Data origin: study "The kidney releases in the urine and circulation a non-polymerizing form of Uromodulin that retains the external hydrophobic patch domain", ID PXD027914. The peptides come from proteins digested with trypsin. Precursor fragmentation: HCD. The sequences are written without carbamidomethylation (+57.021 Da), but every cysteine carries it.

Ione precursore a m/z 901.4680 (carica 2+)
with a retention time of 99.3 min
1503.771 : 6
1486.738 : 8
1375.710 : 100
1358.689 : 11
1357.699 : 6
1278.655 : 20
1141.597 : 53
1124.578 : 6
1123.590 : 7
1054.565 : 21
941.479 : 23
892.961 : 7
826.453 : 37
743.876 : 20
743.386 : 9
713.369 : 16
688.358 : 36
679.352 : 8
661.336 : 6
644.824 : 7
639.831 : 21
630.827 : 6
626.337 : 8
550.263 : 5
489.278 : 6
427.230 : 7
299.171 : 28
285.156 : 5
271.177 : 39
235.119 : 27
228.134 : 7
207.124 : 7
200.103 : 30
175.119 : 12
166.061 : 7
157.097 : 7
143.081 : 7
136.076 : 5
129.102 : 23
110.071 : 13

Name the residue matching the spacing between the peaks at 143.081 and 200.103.
The distance between the peaks is 57.022, which fits the residue mass of glycine (G), 57.021.

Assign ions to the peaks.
[(110.071, "immonium H"), (129.102, "internal GV-CO"), (143.081, "b2"), (157.097, "internal GV"), (175.119, "y1"), (200.103, "b3"), (207.124, "internal PH-CO"), (228.134, "internal VQ"), (235.119, "internal PH"), (271.177, "y2-NH3"), (285.156, "internal GVQ"), (299.171, "b4"), (427.230, "b5"), (489.278, "y4"), (550.263, "internal PHSLD"), (626.337, "y5"), (630.827, "y11-H2O(2+)"), (639.831, "y11(2+)"), (661.336, "b7"), (679.352, "y12-H2O(2+)"), (688.358, "y12(2+)"), (713.369, "y6"), (743.386, "y13-H2O(2+)"), (743.876, "y13-NH3(2+)"), (826.453, "y7"), (892.961, "precursor-NH3(2+)"), (941.479, "y8"), (1054.565, "y9"), (1123.590, "y10-H2O"), (1124.578, "y10-NH3"), (1141.597, "y10"), (1278.655, "y11"), (1357.699, "y12-H2O"), (1358.689, "y12-NH3"), (1375.710, "y12"), (1486.738, "y13-NH3"), (1503.771, "y13")]

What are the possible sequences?
1. AAGVQPHSLDLSHNSLR - 99%

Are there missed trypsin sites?
None were missed.